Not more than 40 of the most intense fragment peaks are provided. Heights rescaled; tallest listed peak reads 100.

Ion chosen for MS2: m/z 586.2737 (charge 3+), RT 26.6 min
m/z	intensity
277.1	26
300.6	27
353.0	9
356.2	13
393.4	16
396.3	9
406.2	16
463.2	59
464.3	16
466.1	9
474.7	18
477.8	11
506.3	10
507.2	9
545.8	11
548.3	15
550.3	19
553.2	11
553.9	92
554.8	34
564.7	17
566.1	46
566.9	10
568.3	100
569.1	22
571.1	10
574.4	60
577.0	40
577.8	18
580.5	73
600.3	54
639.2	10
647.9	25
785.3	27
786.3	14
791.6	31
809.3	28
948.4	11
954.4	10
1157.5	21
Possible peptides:
#1 (+229.16)-SSGSSSSYGQHGSGSR - 90%
Mods: a TMT 6/10/11-plex tag on the N-terminus
Monoisotopic mass: 1755.7975 Da
Precursor error: +1.0 ppm
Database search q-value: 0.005
Taxon: Homo sapiens
Measured neutral mass: 1755.799 Da
Peptide ends: one end was not made by the enzyme
Residues the ladder does not order: S1-S4, G9-Q10, S13-R16
Fragment annotation: {"y4": 406.2, "y5": 463.2, "y6": 600.3, "y6^2+": 300.6, "y8": 785.3, "y8^2+": 393.4, "y9": 948.4, "y9^2+": 474.7, "b4": 548.3, "b7": 809.3, "b10": 1157.5, "b11^2+": 647.9, "b8-18^2+": 477.8, "b9-18^2+": 506.3, "p-18^3+": 580.5, "y5 isotope": 464.3, "y8 isotope": 786.3}

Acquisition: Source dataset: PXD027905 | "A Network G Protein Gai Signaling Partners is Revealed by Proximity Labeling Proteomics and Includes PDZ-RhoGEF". Organism: Homo sapiens. Digestion protease: trypsin. The spectra come from Orbitrap Fusion, and fragmentation was by CID. MS2 resolution: low (0.5 m/z tolerance).